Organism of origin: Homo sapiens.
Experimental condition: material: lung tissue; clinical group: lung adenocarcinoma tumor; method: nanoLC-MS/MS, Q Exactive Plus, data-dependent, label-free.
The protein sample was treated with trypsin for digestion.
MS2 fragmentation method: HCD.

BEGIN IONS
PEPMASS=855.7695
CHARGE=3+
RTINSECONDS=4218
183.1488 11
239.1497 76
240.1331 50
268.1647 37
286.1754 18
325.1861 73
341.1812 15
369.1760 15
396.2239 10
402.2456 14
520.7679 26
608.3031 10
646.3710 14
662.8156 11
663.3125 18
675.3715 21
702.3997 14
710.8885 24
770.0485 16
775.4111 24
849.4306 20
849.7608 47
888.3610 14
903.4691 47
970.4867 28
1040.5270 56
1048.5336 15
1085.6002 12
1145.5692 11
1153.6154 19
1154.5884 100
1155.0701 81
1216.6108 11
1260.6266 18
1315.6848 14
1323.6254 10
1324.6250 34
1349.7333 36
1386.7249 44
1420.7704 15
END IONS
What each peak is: 239.1497 [b2-H2O] | 240.1331 [b2-NH3] | 268.1647 [int(APV)] | 341.1812 [int(KPD)] | 369.1760 [int(PDGV)] | 402.2456 [y4] | 520.7679 [y9²⁺] | 608.3031 [b6-NH3] | 646.3710 [y6] | 675.3715 [y12²⁺] | 710.8885 [y13²⁺] | 770.0485 [y21³⁺] | 775.4111 [y7] | 849.4306 [parent-H2O³⁺] | 849.7608 [parent-NH3³⁺] | 903.4691 [y8] | 970.4867 [y17²⁺] | 1040.5270 [y9] | 1048.5336 [y19²⁺] | 1145.5692 [y21-H2O²⁺] | 1153.6154 [y10] | 1349.7333 [y12] | 1420.7704 [y13]
Interpretation: QKPDGVFQEDAPVIHQEMIGGLR as its M+1 isotope
Posterior probability: 90%
Modified residues: none
Molecular formula: C112H178N32O35S
Share of listed intensity explained: 56%
Bonds covered: 11 of 22
Taxon: Homo sapiens